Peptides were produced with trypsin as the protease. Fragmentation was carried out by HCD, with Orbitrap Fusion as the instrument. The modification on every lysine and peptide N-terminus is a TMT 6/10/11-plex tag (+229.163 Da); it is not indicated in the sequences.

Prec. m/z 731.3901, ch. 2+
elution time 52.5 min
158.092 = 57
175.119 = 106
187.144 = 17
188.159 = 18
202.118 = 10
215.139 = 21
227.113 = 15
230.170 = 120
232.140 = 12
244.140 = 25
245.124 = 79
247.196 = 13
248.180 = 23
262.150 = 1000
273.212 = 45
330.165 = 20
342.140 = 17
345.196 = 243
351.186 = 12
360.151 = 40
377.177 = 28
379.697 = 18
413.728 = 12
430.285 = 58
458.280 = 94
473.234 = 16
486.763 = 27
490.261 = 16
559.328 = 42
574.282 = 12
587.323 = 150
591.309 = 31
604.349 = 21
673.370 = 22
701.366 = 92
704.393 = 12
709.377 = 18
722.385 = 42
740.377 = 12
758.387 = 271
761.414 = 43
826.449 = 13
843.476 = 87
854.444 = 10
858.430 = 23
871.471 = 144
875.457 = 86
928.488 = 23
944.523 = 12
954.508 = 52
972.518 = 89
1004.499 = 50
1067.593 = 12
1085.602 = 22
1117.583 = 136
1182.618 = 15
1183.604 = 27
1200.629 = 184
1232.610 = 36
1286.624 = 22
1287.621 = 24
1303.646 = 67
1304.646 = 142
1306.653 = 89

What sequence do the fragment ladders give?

The neutral mass is 1460.766 Da for the 2+ precursor at m/z 731.3901.

The y ions, taken from the C-terminus, build up from water plus a proton (19.018):
y1 175.119: +156.101 = R
y2 262.150: +87.031 = S
y3 377.177: +115.027 = D
y4 490.261: +113.084 = L/I
y5 591.309: +101.048 = T
y6 704.393: +113.084 = L/I
y7 761.414: +57.021 = G
y8 875.457: +114.043 = N
y9 1004.499: +129.042 = E
y10 1117.583: +113.084 = L/I
Last y ion to MH+: 344.19 = D with the terminal +229.16

b series | from N-terminus | start H+ (1.007):
b1 345.196: +344.189 = D with the terminal +229.16
b2 458.280: +113.084 = L/I
b3 587.323: +129.043 = E
b4 701.366: +114.043 = N
b5 758.387: +57.021 = G
b6 871.471: +113.084 = L/I
b7 972.518: +101.047 = T
b8 1085.602: +113.084 = L/I
b9 1200.629: +115.027 = D
Gap from the last b ion to MH+ - H2O: 243.13 = a gap that may be R + S (this step gives no order)

The match is DLENGITLDSR (calculated mass 1460.767 Da). The ladders do not distinguish L from I.

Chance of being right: 99%
Ion assignments: 175.119 [y1], 262.150 [y2], 377.177 [y3], 490.261 [y4], 591.309 [y5], 704.393 [y6], 761.414 [y7], 875.457 [y8], 1004.499 [y9], 1117.583 [y10], 345.196 [b1], 458.280 [b2], 587.323 [b3], 701.366 [b4], 758.387 [b5], 871.471 [b6], 972.518 [b7], 1085.602 [b8], 1200.629 [b9], 158.092 [y1-17], 244.140 [y2-18], 245.124 [y2-17], 360.151 [y3-17], 473.234 [y4-17], 574.282 [y5-17], 858.430 [y8-17], 740.377 [b5-18], 854.444 [b6-17], 954.508 [b7-18], 1067.593 [b8-18], 1182.618 [b9-18], 1183.604 [b9-17], 430.285 [a2], 559.328 [a3], 673.370 [a4], 843.476 [a6], 944.523 [a7], 722.385 [parent-18(2+)], 187.144 [internal IT-28], 215.139 [internal IT], 330.165 [internal TLD], 230.170 [tag ion]